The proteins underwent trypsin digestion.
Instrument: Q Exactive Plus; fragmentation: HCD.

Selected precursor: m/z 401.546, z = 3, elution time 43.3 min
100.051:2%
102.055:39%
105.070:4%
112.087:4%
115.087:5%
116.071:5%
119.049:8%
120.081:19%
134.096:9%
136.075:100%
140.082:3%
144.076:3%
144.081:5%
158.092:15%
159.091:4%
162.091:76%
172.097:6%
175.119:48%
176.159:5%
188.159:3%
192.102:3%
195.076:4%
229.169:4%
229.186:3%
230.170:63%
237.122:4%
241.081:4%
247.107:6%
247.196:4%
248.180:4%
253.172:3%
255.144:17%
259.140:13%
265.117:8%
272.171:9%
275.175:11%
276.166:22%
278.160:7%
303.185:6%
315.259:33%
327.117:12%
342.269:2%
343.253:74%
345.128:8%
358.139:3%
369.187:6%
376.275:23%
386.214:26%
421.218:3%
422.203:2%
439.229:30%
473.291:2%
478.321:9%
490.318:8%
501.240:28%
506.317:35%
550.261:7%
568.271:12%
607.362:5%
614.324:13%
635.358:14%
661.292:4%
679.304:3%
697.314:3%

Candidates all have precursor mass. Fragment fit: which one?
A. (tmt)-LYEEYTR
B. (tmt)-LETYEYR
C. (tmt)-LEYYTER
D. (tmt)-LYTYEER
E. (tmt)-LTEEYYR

Choice A, (tmt)-LYEEYTR.

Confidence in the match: 0.99
Annotation: imm E = 102.055 | imm R-NH3 = 112.087 | imm Y = 136.075 | y1-NH3 = 158.092 | y1 = 175.119 | cleaved tag = 230.170 | int YT-CO = 237.122 | int YT-H2O = 247.107 | y2-NH3 = 259.140 | int YT = 265.117 | y2 = 276.166 | a1 = 315.259 | b1 = 343.253 | y3-H2O = 421.218 | y3-NH3 = 422.203 | y3 = 439.229 | a2 = 478.321 | b2 = 506.317 | y4-H2O = 550.261 | y4 = 568.271 | a3 = 607.362 | b3 = 635.358 | y5-H2O = 679.304 | y5 = 697.314